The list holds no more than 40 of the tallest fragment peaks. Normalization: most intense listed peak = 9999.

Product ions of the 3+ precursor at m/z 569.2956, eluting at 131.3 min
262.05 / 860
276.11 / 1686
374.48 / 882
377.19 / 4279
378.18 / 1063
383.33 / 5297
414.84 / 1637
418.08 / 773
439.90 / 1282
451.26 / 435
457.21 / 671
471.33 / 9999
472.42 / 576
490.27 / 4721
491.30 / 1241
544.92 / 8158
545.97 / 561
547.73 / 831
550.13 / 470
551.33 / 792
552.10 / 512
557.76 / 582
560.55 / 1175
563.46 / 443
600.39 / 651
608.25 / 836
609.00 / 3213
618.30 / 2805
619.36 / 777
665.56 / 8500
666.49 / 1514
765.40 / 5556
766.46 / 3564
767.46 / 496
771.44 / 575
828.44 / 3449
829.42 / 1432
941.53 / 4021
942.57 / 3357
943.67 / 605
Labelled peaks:
y2: 262.05
y3: 377.19
y4: 490.27
y5: 618.30
y6: 765.40
y6++: 383.33
y7++: 439.90
b3: 608.25
b4: 771.44
b5: 828.44
b5++: 414.84
b6: 941.53
b6++: 471.33
b7++: 544.92
b8++: 609.00
b9++: 665.56
precursor-H2O+++: 563.46
y3 M+1: 378.18
y4 M+1: 491.30
y5 M+1: 619.36
b5 M+1: 829.42
Possible peptides:
- (tmtpro)-STDYGIFQIN(deam)SR | 90%
Mods: a TMTpro tag on the N-terminus and deamidation on N10
Chemical formula: C69[13C]7H117N17[15N]2O25
Calculated monoisotopic mass: 1704.8644 Da
Intensity explained: 78%
Bonds covered: 8 of 11
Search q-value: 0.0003
Source protein: Lysozyme C (LYZ, P61626)
Protein positions: 69-80
Protein's organism: Homo sapiens
Neutral mass: 1704.865 Da

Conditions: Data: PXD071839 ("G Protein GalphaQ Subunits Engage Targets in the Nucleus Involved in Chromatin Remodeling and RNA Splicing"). Material from Homo sapiens was analysed. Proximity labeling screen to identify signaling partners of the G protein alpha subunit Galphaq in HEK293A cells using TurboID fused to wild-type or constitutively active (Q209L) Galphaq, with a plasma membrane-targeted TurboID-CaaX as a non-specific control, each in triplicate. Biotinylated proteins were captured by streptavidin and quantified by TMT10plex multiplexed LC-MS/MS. Sample details: strain: HEK293A; material: cells; extract: streptavidin pulldown of biotinylated proteins; multiplexed conditions: Galphaq(Q209L)-TurboID, Galphaq(wild type)-TurboID, TurboID-CaaX control. The enzyme used for digestion was trypsin. The spectra come from Orbitrap Fusion, and fragmentation was by CID. Fragment tolerance: 0.5 m/z.